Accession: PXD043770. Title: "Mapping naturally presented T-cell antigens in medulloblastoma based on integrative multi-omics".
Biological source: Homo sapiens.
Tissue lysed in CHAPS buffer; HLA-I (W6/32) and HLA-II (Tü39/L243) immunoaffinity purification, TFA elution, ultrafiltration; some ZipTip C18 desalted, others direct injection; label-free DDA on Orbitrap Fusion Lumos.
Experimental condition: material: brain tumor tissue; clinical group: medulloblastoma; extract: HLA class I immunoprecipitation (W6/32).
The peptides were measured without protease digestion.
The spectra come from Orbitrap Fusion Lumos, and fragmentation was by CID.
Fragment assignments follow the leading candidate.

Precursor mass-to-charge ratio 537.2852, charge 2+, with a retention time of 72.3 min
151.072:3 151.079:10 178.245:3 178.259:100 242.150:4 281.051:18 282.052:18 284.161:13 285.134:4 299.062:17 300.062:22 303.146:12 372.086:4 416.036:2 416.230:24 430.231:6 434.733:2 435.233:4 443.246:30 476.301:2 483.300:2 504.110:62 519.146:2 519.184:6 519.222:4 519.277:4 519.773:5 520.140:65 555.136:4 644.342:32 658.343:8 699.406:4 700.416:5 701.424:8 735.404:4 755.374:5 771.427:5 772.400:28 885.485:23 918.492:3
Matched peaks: b3-H2O = 284.161, y2-H2O = 285.134, y2 = 303.146, y3 = 416.230, b4 = 430.231, y7-NH3 2+ = 434.733, y7 2+ = 443.246, y5 = 644.342, b6 = 658.343, y6-NH3 = 755.374, b7 = 771.427, y6 = 772.400, y7 = 885.485, b8 = 918.492
Leading candidate: STLQDLLFH
Confidence in the match: almost certain, 99%
Formula: C49H76N12O15 | Cleavages seen: 6 of 8 | Source protein: C-terminal-binding protein 1 (CTBP1, Q13363) | Observed mass: 1072.556 Da | Order taken from the database: S1-T2, D5-L6